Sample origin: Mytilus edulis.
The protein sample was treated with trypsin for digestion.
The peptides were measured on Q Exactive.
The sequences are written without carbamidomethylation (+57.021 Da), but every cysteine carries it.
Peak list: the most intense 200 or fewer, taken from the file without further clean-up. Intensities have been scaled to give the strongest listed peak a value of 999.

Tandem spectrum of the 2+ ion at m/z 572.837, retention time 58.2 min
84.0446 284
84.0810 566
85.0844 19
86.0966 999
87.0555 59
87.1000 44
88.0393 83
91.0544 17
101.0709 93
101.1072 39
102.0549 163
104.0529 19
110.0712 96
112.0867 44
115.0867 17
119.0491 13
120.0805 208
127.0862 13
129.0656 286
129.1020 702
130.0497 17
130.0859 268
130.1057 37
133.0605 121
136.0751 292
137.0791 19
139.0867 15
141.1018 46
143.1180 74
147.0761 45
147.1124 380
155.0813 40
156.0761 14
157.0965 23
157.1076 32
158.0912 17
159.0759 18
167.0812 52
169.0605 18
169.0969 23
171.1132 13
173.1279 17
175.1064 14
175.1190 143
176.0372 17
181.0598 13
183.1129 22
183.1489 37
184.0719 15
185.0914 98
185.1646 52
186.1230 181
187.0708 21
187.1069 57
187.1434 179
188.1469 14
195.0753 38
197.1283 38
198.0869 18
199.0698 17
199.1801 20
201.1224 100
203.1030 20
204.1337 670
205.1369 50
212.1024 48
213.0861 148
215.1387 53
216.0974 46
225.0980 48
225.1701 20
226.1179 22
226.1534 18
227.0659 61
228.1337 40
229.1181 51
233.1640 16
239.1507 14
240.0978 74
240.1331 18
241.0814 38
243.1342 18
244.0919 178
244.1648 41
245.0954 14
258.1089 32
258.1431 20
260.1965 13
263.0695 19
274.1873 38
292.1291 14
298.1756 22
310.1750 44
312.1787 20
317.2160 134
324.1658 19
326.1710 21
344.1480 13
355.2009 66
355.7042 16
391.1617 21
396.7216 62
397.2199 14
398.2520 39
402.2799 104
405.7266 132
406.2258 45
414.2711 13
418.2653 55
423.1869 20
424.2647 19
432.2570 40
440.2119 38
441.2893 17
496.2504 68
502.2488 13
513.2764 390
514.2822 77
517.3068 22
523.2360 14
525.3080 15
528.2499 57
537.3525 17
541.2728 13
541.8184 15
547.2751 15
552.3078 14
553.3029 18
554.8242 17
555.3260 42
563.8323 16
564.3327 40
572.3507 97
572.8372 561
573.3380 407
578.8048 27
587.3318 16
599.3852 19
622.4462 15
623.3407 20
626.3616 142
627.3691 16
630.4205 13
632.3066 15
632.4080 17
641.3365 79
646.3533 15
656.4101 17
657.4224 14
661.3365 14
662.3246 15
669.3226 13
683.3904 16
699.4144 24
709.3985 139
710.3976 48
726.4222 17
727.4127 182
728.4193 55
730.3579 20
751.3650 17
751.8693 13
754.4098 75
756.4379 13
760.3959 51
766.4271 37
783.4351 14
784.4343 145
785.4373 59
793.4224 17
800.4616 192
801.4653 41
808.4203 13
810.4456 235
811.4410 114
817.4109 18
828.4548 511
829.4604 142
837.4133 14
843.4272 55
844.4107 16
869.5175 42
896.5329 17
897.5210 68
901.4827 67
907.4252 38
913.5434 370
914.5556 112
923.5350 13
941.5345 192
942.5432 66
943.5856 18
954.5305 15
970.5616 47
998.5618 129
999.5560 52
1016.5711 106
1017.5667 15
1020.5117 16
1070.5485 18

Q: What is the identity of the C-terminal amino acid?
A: That is lysine (K).

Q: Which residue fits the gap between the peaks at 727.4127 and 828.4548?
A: Observed 101.0421, residue mass 101.0477, matched to threonine (T).

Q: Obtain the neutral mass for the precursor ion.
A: Neutral mass: 1143.659 Da; formula: (m/z − 1.00728) × 2.

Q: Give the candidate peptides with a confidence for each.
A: RLQDLTTIGK [99%]

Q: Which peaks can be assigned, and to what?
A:
imm(L/I) 86.0966
y1-H2O 129.1020
y2 204.1337
imm(K-NH3) 84.0810
prec²⁺ 572.8372
b7 828.4548
prec²⁺ M+1 573.3380
b4 513.2764
y1 147.1124
a8 913.5434
imm(Q-NH3) 84.0446
y1-NH3 130.0859
b7-H2O 810.4456
a7 800.4616
b8 941.5345
b6 727.4127
y2-H2O 186.1230
internal LT-CO 187.1434
internal QD 244.0919
b5 626.3616
b7 M+1 829.4604
b6-H2O 709.3985
y3 317.2160
b7-H2O²⁺ 405.7266
b9 998.5618
internal DL-CO 201.1224
internal TT-H2O 185.0914
imm(Q) 101.0709
imm(D) 88.0393
b4 M+1 514.2822
internal IG-CO 143.1180
b4-NH3 496.2504
b6-H2O²⁺ 355.2009
b8 M+1 942.5432
y2-NH3 187.1069
b6 M+1 728.4193
y4 418.2653
internal LT 215.1387
internal DL 229.1181
y2 M+1 205.1369
b6-H2O M+1 710.3976
y9-H2O 970.5616
internal QD-CO 216.0974
b7-H2O²⁺ M+1 406.2258
imm(L/I) M+1 87.1000
imm(R-NH3) 112.0867
a7 M+1 801.4653
b3 398.2520
imm(K) 101.1072
internal LT-H2O 197.1283
y1-H2O M+1 130.1057
a6 699.4144
internal TT 203.1030
imm(K-NH3) M+1 85.0844
b6-H2O²⁺ M+1 355.7042
prec-H2O²⁺ 563.8323
b5 M+1 627.3691
internal TT-CO 175.1064
internal LT-CO M+1 188.1469
internal QD M+1 245.0954
internal IG 171.1132
b8-H2O 923.5350

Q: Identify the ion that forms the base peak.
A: Peak m/z 86.0966 -> imm(L/I): the immonium ion of leucine or isoleucine.

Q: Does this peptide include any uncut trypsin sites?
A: Yes: after R1 (1 in all).

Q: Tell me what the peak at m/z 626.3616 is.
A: Peak at m/z 626.3616, assigned b5: the first 5 residues (RLQDL), charge 1+.